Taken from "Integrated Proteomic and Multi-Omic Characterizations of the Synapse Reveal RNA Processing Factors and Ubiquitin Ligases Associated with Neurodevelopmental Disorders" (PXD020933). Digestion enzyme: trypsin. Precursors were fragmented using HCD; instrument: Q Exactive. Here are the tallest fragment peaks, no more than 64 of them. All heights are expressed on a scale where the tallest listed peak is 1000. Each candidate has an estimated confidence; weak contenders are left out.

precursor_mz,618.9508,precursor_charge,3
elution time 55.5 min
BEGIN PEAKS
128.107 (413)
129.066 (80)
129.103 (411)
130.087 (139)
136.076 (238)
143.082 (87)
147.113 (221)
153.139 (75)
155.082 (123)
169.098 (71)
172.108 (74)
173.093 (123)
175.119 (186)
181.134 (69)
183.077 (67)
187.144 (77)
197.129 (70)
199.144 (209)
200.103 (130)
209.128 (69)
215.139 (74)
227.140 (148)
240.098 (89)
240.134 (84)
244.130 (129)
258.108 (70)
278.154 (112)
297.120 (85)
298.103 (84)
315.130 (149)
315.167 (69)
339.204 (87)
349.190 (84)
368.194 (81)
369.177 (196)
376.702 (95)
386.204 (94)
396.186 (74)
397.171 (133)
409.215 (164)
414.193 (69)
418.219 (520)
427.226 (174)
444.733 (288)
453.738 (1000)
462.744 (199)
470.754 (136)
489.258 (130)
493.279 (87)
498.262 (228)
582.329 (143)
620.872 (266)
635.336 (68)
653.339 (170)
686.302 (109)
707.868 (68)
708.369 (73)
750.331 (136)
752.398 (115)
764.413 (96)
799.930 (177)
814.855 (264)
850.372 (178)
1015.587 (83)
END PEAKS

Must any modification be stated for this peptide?
Yes, this peptide carries acetylation on the N-terminus.

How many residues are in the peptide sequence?
It has 16 residues.

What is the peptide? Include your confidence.
(+42.01)-LAEQAERYDDMAAAMK (confidence 85%)

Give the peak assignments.
147.11 [y1] | 278.15 [y2] | 349.19 [y3] | 369.18 [y7^2] | 686.30 [y12^2] | 750.33 [y13^2] | 814.86 [y14^2] | 850.37 [y15^2] | 227.14 [b2] | 129.10 [y1-H2O] | 130.09 [y1-NH3] | 209.13 [b2-H2O] | 128.11 [a1] | 199.14 [a2] | 136.08 [imm Y]

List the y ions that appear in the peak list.
y1, y2, y3, y7, y12, y13, y14 and y15.

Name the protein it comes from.
14-3-3 protein gamma (YWHAG, P61981, Homo sapiens), residues 13 to 28 (not unique: other genes encoding it, 2).